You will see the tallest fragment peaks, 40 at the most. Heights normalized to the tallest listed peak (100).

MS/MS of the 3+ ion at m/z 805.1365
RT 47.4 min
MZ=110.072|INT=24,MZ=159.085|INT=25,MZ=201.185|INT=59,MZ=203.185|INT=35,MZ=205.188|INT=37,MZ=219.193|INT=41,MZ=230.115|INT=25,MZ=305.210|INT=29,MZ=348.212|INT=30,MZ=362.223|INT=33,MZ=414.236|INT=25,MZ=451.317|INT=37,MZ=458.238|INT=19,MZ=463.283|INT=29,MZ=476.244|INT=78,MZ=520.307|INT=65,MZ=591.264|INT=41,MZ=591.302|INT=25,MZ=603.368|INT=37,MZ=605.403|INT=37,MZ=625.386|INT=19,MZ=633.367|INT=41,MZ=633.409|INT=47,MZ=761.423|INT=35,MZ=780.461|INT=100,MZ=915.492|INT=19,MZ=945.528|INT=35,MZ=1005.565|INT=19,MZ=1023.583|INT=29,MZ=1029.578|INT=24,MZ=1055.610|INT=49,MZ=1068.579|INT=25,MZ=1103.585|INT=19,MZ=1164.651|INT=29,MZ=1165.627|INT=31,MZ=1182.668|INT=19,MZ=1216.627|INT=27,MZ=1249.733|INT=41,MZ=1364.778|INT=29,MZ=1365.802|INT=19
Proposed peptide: (itraq8)-GTGLFIGVDLIK(itraq8)DEATR, very strong
Modifications: an iTRAQ 8-plex tag on the N-terminus and an iTRAQ 8-plex tag on K12
Formula: C94[13C]14H181N27[15N]2O32
Calculated mass: 2412.3838 Da
Error: +1.6 ppm
Explained intensity: 38%
Bond coverage: 8 of 16
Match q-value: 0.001
Taxon: Felis catus
Measured neutral mass: 2412.388 Da
Fragment ions:
- y_4-NH3 2+, 230.115
- y_4-H2O, 458.238
- b_2, 463.283
- y_4, 476.244
- b_3, 520.307
- y_5, 591.264
- y_8 2+, 625.386
- b_5, 780.461
- y_6-H2O, 1005.565
- y_6, 1023.583
- b_9, 1164.651
- y_8, 1249.733
- y_9, 1364.778

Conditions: Species of origin: Felis catus. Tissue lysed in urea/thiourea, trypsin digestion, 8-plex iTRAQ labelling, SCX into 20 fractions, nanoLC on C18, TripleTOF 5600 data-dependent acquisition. Sample details: time: 7 days post-infection. The digestion used trypsin. Acquired on TripleTOF 5600.